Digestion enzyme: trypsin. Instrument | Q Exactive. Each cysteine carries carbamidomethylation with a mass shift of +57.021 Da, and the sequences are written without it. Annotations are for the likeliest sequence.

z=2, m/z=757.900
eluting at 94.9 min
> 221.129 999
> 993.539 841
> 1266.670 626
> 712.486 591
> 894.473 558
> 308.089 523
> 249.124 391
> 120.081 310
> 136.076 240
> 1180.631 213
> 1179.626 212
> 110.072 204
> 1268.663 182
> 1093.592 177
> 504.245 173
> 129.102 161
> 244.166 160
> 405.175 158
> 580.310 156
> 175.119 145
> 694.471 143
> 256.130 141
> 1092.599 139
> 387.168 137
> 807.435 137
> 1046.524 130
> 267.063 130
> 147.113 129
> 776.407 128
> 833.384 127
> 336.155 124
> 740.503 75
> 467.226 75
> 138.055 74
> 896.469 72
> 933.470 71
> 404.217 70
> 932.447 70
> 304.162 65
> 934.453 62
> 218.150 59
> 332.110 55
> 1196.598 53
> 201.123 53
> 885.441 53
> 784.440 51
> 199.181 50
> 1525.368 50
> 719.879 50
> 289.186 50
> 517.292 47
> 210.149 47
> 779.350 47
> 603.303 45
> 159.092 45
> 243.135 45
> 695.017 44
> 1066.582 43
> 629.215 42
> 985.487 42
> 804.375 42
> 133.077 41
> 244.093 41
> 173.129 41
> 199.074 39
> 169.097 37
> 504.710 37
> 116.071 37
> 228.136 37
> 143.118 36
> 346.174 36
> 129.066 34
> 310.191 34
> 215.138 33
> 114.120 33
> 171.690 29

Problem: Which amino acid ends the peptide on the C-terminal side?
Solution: R (arginine).

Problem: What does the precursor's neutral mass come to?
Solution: 1513.785 Da; that is (m/z − 1.00728) times 2.

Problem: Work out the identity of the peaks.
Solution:
y1 +R 175.12
y2 +E 304.16
y3 +Y 467.23
y4 +L 580.31
y6 +NI 807.44
y6(2+) 404.22
y7 +S 894.47
y8 +V 993.54
y9 +V 1092.60
y10 +S 1179.63
y11 +S 1266.67
b2 +TF 249.12
b3 +S 336.16
b4-H2O 405.18
b5-H2O 504.25
a2 221.13
internal-NI 228.14
imm. F 120.08
imm. Y 136.08
y10 13C 1180.63

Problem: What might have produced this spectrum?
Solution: TFSSVVSNILYER [secure]

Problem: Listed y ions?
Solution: y1, y2, y3, y4, y6, y7, y8, y9, y10 and y11.

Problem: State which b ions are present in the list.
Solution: b2 and b3.

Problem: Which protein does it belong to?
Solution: 20S proteasome, regulatory subunit beta, putative (IscW_ISCW006948, B7PUQ8, Ixodes scapularis), residues 42 to 54.

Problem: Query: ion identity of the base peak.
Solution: m/z 221.129 is identified as a2, representing the first 2 residues (TF), charge 1+, minus CO.